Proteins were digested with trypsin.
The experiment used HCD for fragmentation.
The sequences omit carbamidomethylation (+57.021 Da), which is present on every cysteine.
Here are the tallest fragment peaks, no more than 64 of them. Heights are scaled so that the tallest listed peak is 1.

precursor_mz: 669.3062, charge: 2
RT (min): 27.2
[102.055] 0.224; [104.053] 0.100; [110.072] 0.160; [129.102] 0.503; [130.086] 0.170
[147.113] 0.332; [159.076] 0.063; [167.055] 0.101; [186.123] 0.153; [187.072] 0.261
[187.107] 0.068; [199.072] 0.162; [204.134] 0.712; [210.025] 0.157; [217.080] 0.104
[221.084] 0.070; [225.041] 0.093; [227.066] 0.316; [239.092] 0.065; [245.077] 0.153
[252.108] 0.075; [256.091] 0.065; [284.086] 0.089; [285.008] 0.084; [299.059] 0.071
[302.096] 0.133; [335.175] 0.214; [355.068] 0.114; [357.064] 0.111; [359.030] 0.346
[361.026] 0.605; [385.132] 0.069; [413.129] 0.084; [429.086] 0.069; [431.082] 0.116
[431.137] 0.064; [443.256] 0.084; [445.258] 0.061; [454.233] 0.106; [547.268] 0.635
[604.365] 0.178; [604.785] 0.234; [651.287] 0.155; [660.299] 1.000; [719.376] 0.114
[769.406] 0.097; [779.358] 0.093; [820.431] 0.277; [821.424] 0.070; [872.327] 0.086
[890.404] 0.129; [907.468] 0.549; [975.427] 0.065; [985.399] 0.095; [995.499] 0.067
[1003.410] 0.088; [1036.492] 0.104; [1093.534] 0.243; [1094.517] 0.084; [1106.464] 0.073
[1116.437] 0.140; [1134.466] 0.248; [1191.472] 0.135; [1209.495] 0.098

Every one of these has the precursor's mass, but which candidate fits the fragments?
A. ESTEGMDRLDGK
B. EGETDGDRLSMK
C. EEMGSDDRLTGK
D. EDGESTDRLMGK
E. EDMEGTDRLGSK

EDGESTDRLMGK, candidate D.

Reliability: 0.99
Annotated peaks: 102.06: a1, 104.05: M immonium, 129.10: y1-H2O, 130.09: y1-NH3, 147.11: y1, 159.08: int. GE-CO, 186.12: y2-H2O, 187.07: int. GE, 187.11: y2-NH3, 204.13: y2, 217.08: a2, 227.07: b2-H2O, 245.08: b2, 284.09: b3-H2O, 302.10: b3, 335.18: y3, 413.13: b4-H2O, 431.14: b4, 454.23: y8++, 547.27: y10++, 604.37: y5, 604.79: y11++, 660.30: precursor-H2O++, 719.38: y6, 820.43: y7, 872.33: b8-H2O, 907.47: y8, 1036.49: y9, 1093.53: y10, 1134.47: b10, 1191.47: b11